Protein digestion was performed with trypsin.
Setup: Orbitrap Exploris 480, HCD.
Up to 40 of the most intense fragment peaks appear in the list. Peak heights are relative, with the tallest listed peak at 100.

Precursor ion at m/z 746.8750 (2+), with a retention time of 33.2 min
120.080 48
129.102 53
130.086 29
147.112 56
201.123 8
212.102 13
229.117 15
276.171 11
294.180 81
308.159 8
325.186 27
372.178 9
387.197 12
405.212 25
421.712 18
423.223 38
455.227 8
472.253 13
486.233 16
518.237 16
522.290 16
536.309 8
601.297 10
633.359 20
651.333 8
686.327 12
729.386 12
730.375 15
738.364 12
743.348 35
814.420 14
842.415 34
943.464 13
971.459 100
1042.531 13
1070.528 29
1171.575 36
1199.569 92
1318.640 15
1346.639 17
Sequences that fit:
1. RTEMPAGVEVEFK (confidence 0.99)
Formula: C65H105N17O21S
Precursor mass error: -2.5 ppm
Matched intensity: 89%
Neutral mass: 1491.735 Da
Stretches of unproven order: R1-E3, P5-A6
Peak annotations:
m/z 147.112: y1
m/z 294.180: y2
m/z 423.223: y3
m/z 522.290: y4
m/z 651.333: y5
m/z 387.197: b3
m/z 518.237: b4
m/z 686.327: b6
m/z 743.348: b7
m/z 372.178: b7 2+
m/z 842.415: b8
m/z 421.712: b8 2+
m/z 971.459: b9
m/z 486.233: b9 2+
m/z 1070.528: b10
m/z 1199.569: b11
m/z 1346.639: b12
m/z 129.102: y1-H2O
m/z 130.086: y1-NH3
m/z 276.171: y2-H2O
m/z 405.212: y3-H2O
m/z 1318.640: y12-H2O
m/z 814.420: a8
m/z 943.464: a9
m/z 1042.531: a10
m/z 1171.575: a11
m/z 738.364: p-NH3 2+
m/z 201.123: internal VE-CO
m/z 229.117: internal VE
m/z 325.186: internal PAGV
m/z 120.080: imm(F)